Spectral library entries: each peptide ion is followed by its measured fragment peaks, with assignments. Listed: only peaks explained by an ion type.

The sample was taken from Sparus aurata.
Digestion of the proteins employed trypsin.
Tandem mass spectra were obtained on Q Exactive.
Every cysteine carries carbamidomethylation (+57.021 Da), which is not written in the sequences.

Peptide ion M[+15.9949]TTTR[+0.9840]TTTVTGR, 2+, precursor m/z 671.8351
159.077	4	int. TG
175.119	8	y1
185.092	20	b2-CH4SO
221.096	21	a2
231.080	8	b2-H2O
232.141	9	y2
249.091	50	b2
316.164	5	y3-NH3
332.128	8	b3-H2O
333.189	30	y3
350.139	8	b3
432.258	9	y4
433.176	10	b4-H2O
533.306	19	y5
634.352	42	y6
717.391	9	y7-H2O
735.402	100	y7
875.458	9	y8-NH3
892.484	9	y8
976.504	18	y9-NH3
993.529	11	y9
1077.554	12	y10-NH3
1094.580	8	y10
Posterior probability: 0.90

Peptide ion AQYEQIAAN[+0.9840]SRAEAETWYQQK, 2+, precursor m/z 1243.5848
200.102	39	b2
240.096	9	int. EQ-H2O
257.160	17	y2-H2O
258.107	15	int. EQ
258.144	21	y2-NH3
275.170	21	y2
288.131	6	int. TW
292.128	10	int. QY
293.113	10	int. YE
363.164	16	b3
385.217	13	y3-H2O
386.202	27	y3-NH3
403.228	20	y3
421.170	34	int. QYE
464.211	7	a4
492.208	19	b4
566.292	36	y4
620.266	18	b5
644.298	11	b12-NH3++
715.339	6	b6-H2O
716.328	9	b6-NH3
733.348	21	b6
748.858	25	y12++
752.372	16	y5
853.417	12	y6
875.423	9	b8
990.452	25	b9
1053.503	7	y8
1144.027	9	y19++
1234.568	9	precursor-H2O++
1235.073	20	precursor-NH3++
1235.571	36	y10-H2O
1433.667	15	b13
1496.707	100	y12
1593.743	8	y13-H2O
1611.729	23	y13
1612.735	26	y13 iso1
1633.735	22	b15
1682.781	14	y14
1734.776	10	b16
1735.786	15	y15-H2O
1753.802	18	y15
1920.862	16	b17
2083.924	17	b18
2211.998	10	b19
Posterior probability: 0.99